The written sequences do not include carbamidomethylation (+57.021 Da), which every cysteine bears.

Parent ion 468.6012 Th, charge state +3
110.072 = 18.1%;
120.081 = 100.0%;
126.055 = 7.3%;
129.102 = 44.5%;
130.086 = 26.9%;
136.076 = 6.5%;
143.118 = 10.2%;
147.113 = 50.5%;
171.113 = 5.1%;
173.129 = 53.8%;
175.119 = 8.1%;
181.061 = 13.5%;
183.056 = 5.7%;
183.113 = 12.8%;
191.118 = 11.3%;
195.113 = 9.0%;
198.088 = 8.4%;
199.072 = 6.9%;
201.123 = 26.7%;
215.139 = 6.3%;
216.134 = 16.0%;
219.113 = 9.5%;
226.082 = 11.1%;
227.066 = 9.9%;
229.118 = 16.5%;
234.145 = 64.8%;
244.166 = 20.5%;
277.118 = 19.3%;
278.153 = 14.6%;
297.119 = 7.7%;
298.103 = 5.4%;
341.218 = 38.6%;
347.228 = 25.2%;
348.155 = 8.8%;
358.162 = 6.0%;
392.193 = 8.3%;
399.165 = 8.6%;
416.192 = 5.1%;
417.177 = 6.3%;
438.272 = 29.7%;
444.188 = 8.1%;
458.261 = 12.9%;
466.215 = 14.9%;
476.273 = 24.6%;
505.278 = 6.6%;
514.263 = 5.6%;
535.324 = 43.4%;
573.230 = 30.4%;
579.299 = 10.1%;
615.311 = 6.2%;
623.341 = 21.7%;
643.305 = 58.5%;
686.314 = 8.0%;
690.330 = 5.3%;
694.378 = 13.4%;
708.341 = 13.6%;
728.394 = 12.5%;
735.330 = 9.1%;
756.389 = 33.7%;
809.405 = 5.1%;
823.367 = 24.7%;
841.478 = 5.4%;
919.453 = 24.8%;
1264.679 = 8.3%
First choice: ERDLEILPPPPK
Chance of being right: 99%
Chemical formula: C64H106N16O19 | Calculated mass: 1402.7820 Da | Error: -0.2 ppm | Share of listed intensity explained: 33% | Residues the ladder does not order: E1-L4
Explained peaks: 129.102 -> y1-H2O, 130.086 -> y1-NH3, 147.113 -> y1, 171.113 -> y3 2+, 244.166 -> y2, 341.218 -> y3, 358.162 -> int. DLE, 438.272 -> y4, 514.263 -> b4, 535.324 -> y5, 615.311 -> a5, 643.305 -> b5, 728.394 -> a6, 756.389 -> b6

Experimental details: Species in the dataset: Spodoptera frugiperda and Trichoplusia ni. Sample details: strain: Sf21; material: cells; extract: tryptic peptides, high pH reversed-phase prefractionated; method: MaxQuant Andromeda peak list, HCD FTMS. Protein digestion was performed with trypsin. Note that fragments of known charge are reported as if singly charged.